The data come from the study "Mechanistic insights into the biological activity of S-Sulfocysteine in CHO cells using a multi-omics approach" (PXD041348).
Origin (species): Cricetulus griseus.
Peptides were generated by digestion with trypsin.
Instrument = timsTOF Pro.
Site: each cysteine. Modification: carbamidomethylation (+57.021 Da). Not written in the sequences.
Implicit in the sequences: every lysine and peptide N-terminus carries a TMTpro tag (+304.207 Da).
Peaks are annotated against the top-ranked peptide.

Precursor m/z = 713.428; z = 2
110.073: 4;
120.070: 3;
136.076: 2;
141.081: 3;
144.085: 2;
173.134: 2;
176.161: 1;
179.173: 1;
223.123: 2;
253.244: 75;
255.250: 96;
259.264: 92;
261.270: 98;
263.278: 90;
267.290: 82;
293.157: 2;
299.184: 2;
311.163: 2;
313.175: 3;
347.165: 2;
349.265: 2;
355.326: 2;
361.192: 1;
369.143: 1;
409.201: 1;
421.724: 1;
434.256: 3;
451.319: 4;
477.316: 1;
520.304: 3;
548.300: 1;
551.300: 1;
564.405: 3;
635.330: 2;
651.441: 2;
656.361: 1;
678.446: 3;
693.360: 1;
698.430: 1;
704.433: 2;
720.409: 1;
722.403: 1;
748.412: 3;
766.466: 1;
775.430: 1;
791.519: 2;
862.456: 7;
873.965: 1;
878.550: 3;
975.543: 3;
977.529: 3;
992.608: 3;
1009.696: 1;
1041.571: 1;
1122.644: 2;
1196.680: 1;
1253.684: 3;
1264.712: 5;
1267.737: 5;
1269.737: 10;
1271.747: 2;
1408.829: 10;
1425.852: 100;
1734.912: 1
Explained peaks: 451.32 = y(1) +K | 564.41 = y(2) +I | 678.45 = y(3) +N | 791.52 = y(4) +L | 878.55 = y(5) +S | 992.61 = y(6) +N | 434.26 = b(1) +E | 548.30 = b(2) +N | 635.33 = b(3) +S | 748.41 = b(4) +L | 862.46 = b(5) +N | 975.54 = b(6) +I | 520.30 = a(2) | 704.43 = p-H2O^2 | 1425.85 = p
What it could be:
* ENSLNIK (0.90)
Molecular formula: C50[13C]14H110N12[15N]4O19
Explained intensity: 18%
Bonds covered: 6 of 6
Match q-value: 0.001
Order taken from the database: none